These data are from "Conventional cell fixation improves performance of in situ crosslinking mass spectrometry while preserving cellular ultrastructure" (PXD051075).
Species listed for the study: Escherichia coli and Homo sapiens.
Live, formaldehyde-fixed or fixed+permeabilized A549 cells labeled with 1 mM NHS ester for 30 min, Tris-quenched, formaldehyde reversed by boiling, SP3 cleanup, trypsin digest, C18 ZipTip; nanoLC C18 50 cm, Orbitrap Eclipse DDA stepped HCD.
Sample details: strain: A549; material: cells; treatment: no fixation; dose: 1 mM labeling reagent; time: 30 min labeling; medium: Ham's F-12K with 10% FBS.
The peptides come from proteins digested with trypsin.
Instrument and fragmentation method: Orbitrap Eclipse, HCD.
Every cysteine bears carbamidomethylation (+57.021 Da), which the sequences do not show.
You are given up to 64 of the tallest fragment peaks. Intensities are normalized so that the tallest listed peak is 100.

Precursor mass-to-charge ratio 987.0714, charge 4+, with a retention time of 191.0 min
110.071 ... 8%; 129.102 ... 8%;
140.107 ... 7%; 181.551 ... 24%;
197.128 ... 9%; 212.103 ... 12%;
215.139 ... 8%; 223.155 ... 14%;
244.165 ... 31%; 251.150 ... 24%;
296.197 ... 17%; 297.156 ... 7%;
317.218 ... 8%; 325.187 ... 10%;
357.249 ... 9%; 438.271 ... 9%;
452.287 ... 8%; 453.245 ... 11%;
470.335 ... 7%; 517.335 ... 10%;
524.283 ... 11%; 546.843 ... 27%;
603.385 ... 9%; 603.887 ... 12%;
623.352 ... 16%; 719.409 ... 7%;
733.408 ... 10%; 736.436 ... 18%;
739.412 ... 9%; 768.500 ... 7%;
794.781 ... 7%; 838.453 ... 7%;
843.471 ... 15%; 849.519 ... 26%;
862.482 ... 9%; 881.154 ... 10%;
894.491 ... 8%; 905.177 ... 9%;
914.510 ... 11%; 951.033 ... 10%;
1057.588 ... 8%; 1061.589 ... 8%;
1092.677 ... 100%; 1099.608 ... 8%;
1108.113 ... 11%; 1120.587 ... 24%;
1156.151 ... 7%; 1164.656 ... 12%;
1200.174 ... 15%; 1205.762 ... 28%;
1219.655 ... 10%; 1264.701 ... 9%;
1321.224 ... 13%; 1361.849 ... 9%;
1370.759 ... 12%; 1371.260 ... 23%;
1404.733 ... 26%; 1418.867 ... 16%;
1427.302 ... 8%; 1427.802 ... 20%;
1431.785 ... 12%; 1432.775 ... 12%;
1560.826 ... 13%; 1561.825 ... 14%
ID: HLQLAIRNDEELNKLLGGVTIAQGGVLPNIQAVLLPK (confidence 99%)
Modifications: none | Calculated mass: 3944.2575 Da | Precursor error: -0.3 ppm | Share of listed intensity explained: 61% | Bonds covered: 17 of 36 | Order taken from the database: H1-L2, Q3-D9, E10-L15, G17-V19, P28-I30, Q31-V33, P36-K37
Identified fragments:
* 244.165 = y2
* 357.249 = y3
* 470.335 = y4
* 768.500 = y7
* 1092.677 = y10
* 546.843 = y10++
* 1205.762 = y11
* 603.385 = y11++
* 1361.849 = y13
* 1418.867 = y14
* 251.150 = b2
* 1061.589 = b9
* 894.491 = b15++
* 951.033 = b16++
* 1057.588 = b19++
* 1108.113 = b20++
* 1164.656 = b21++
* 1200.174 = b22++
* 1321.224 = b25++
* 881.154 = b25+++
* 1370.759 = b26++
* 1427.302 = b27++
* 129.102 = y1-H2O
* 1099.608 = b20-NH3++
* 1156.151 = b21-NH3++
* 223.155 = a2
* 212.103 = PN internal
* 325.187 = LPN internal
* 438.271 = LPNI internal
* 453.245 = PNIQ internal
* 524.283 = PNIQA internal
* 623.352 = PNIQAV internal
* 110.071 = imm H
* 603.887 = y11++ isotope
* 1371.260 = b26++ isotope
* 1427.802 = b27++ isotope
Likely co-fragmented peptide: ITVVGVGQVGMACAISILGK, charge 2, m/z 987.05; its peaks: b2 215.139, y3 317.218, y5 517.335, y11 1120.587, y12 1219.655, y14 1404.733, y16 1560.826